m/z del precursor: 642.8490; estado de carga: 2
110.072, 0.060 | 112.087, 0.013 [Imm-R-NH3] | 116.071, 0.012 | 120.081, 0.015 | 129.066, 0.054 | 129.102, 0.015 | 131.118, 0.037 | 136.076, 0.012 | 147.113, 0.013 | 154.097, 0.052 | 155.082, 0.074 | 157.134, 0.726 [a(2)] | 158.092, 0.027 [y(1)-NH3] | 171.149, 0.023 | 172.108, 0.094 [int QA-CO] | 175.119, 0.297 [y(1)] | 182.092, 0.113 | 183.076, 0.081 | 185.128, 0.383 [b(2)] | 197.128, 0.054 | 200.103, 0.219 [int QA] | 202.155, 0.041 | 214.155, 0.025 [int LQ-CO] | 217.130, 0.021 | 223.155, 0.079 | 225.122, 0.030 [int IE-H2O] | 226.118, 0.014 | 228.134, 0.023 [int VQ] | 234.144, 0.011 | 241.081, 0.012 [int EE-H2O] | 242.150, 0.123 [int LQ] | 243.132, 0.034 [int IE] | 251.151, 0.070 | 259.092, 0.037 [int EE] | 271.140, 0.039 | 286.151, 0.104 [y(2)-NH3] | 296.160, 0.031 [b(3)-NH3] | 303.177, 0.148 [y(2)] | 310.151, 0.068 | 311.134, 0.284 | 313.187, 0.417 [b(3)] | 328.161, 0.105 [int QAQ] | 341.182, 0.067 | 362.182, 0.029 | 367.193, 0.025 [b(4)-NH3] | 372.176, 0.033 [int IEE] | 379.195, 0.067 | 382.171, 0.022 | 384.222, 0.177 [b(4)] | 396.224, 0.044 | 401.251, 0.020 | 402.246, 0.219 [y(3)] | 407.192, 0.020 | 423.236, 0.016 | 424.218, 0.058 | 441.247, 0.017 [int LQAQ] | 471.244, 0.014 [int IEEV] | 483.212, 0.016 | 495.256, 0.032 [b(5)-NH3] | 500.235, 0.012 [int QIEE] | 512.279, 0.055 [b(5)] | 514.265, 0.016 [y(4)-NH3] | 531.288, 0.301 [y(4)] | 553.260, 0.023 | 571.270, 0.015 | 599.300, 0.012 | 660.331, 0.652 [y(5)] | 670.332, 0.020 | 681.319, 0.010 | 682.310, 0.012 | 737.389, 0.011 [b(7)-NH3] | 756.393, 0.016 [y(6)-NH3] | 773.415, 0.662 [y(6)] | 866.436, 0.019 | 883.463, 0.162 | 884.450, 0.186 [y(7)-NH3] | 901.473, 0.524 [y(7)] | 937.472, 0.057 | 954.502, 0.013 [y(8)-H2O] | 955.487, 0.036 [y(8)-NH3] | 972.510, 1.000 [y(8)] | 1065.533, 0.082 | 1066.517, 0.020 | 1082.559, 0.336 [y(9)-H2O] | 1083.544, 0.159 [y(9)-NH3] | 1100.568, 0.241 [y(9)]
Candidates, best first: {"ALQAQIEEVQR": 0.99}
Elemental formula: C54H93N17O19
Mass error: +0.1 ppm
Cleavages seen: 9 of 10
Observed mass: 1283.683 Da
Order not shown by the fragments: A1-L2

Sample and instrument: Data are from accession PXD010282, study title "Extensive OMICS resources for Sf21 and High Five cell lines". The study covers Spodoptera frugiperda and Trichoplusia ni. Recorded for this sample: strain: Sf21; material: cells; extract: tryptic peptides, high pH reversed-phase prefractionated; method: MaxQuant Andromeda peak list, HCD FTMS. Proteins were subjected to digestion with trypsin. Processing: isotope clusters collapsed and converted to charge 1; other peaks left as measured.